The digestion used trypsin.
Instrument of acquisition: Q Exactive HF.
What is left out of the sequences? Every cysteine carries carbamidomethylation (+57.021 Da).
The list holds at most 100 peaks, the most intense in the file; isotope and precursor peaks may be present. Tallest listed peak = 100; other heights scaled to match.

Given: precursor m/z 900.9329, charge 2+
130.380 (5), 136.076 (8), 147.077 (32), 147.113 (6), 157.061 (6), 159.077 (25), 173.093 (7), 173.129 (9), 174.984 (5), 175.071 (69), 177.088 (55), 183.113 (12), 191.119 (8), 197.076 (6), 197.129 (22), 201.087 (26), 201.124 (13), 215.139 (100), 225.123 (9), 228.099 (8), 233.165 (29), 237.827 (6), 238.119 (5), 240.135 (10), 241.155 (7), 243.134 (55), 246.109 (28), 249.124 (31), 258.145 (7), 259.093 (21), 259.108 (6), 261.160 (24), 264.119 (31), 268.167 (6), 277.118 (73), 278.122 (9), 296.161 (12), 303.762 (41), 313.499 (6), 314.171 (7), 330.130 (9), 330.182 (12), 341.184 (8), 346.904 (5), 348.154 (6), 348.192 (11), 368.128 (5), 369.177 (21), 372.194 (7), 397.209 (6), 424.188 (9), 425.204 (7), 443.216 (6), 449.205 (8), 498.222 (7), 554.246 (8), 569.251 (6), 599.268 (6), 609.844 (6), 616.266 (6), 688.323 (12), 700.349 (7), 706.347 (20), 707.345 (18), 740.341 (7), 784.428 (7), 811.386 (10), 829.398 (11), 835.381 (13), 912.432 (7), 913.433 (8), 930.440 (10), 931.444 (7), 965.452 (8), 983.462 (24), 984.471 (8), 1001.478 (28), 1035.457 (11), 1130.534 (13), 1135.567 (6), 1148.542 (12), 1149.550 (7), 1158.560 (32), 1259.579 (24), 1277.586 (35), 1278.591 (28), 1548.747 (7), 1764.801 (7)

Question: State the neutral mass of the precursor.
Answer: 1799.851 Da, obtained as 2 × (m/z − 1.00728).

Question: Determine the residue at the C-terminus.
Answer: Alanine (A).

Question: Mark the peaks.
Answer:
* 215.14 = a2
* 277.12 = internal-FE
* 175.07 = internal-SS
* 243.13 = b2
* 177.09 = y2
* 1277.59 = b11
* 147.08 = internal-SS-CO
* 249.12 = internal-FE-CO
* 264.12 = y3
* 233.17 = internal-FL-CO
* 1001.48 = b9
* 1278.59 = b11 M+1
* 246.11 = y3-H2O
* 201.09 = internal-AE
* 159.08 = y2-H2O
* 1259.58 = b11-H2O
* 261.16 = internal-FL
* 983.46 = b9-H2O
* 259.09 = internal-EE
* 1130.53 = b10-H2O
* 201.12 = internal-LS
* 1148.54 = b10
* 296.16 = b3-H2O
* 183.11 = internal-LS-H2O
* 330.18 = internal-FLS-H2O
* 829.40 = b7
* 348.19 = internal-FLS
* 930.44 = b8
* 811.39 = b7-H2O
* 240.14 = internal-EK-H2O
* 278.12 = internal-FE M+1
* 424.19 = internal-FEF
* 330.13 = internal-AEE
* 173.13 = internal-LS-CO
* 225.12 = b2-H2O
* 984.47 = b9-H2O M+1
* 449.21 = internal-ETAF
* 913.43 = b8-NH3
* 554.25 = b5-H2O
* 1149.55 = b10 M+1
* 173.09 = internal-TA
* 700.35 = b6
* 931.44 = b8 M+1
* 912.43 = b8-H2O
* 258.15 = internal-EK
* 314.17 = b3
* 425.20 = b4-H2O
* 259.11 = internal-FE-H2O
* 348.15 = internal-AFE
* 157.06 = internal-SS-H2O
* 443.22 = b4

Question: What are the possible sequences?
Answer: ELAEEKETAFEFLSSA [99%]

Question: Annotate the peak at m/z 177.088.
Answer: m/z 177.088 is identified as y2, representing the last 2 residues (SA), charge 1+.

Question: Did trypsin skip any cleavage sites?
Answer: 1 missed, following K6.